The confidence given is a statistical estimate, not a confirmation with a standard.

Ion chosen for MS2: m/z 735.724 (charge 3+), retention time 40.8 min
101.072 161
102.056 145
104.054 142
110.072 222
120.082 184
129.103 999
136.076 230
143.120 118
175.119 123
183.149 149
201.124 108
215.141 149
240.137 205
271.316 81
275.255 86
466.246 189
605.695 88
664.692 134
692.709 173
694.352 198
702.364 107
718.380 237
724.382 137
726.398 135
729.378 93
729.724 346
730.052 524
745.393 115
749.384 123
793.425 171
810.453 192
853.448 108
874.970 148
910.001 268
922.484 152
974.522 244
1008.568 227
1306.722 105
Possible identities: {"EKEAQAIEQAVSKVLDAGYR": "90%"}
Modified residues: none
Formula: C95H157N27O33
Calculated monoisotopic mass: 2204.1437 Da
Intensity explained: 51%
Bonds covered: 11 of 19
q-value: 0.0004
Protein: 3-isopropylmalate dehydrogenase (leuB, A0A8S0W8A3)
Position in protein: 308-327
Observed mass: 2204.150 Da
Marked peaks:
175.12 y1
466.25 y4
694.35 y6
793.43 y7
1008.57 y9
1306.72 y12
718.38 y13(2+)
810.45 y15(2+)
910.00 y17(2+)
974.52 y18(2+)
692.71 y19(3+)
240.14 b2-H2O
102.06 a1
729.72 precursor-H2O(3+)
730.05 precursor-NH3(3+)
101.07 immonium Q
136.08 immonium Y

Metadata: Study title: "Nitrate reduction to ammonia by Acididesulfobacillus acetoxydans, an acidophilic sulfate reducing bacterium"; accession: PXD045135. Sample: Acididesulfobacillus acetoxydans. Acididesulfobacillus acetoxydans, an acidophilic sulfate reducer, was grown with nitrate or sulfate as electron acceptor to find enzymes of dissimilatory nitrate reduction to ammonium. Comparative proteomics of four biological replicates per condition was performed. The enzyme used for digestion was trypsin. Spectra were recorded on Orbitrap Exploris 480 using HCD fragmentation.